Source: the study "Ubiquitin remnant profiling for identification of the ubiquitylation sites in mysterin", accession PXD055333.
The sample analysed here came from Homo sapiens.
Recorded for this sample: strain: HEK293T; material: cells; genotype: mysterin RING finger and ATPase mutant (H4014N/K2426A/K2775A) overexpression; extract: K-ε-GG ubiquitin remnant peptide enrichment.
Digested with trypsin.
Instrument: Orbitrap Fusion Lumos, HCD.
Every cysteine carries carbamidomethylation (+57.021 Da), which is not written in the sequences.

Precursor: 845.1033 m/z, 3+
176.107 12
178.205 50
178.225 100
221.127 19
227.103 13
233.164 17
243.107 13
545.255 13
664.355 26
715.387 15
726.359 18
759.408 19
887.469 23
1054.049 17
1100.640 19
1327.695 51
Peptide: FTPSPVDFTITPETLQNVK[GG]ER
How sure: 60%
Observed mass: 2532.288 Da
Peaks accounted for:
m/z 759.41: y5
m/z 887.47: y6
m/z 1327.70: y10
m/z 664.36: y10^2+
m/z 726.36: b7-H2O
m/z 221.13: a2